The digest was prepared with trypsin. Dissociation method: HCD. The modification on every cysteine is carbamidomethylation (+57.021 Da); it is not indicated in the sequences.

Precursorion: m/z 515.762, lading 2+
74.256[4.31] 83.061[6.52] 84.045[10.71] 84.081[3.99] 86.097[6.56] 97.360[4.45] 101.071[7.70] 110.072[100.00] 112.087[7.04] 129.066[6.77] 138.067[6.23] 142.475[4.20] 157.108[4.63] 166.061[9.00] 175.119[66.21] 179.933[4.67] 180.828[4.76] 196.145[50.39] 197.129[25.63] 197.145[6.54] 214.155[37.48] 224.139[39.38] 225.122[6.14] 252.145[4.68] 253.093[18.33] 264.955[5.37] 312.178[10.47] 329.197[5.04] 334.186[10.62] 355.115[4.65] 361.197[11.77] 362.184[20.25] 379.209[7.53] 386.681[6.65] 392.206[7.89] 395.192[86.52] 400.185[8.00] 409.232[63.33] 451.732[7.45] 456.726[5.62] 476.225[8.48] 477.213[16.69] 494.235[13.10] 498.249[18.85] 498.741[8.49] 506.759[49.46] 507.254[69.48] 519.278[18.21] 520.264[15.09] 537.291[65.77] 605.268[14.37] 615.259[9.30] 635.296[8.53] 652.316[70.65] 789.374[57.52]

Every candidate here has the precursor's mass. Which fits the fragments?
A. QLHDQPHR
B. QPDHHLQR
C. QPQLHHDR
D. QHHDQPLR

The answer is QLHDQPHR, option A.

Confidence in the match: 99%
Assignments: [(84.045, "imm. Q-NH3"), (86.097, "imm. L/I"), (101.071, "a1"), (110.072, "imm. H"), (112.087, "imm. R-NH3"), (157.108, "y1-H2O"), (175.119, "y1"), (214.155, "a2"), (224.139, "b2-H2O"), (225.122, "b2-NH3"), (253.093, "internal HD"), (312.178, "y2"), (361.197, "b3-H2O"), (362.184, "b3-NH3"), (379.209, "b3"), (386.681, "y6-NH3²⁺"), (392.206, "y3-NH3"), (395.192, "y6²⁺"), (409.232, "y3"), (451.732, "y7²⁺"), (476.225, "b4-H2O"), (477.213, "b4-NH3"), (494.235, "b4"), (506.759, "precursor-H2O²⁺"), (507.254, "precursor-NH3²⁺"), (519.278, "y4-H2O"), (520.264, "y4-NH3"), (537.291, "y4"), (605.268, "b5-NH3"), (635.296, "y5-NH3"), (652.316, "y5"), (789.374, "y6")]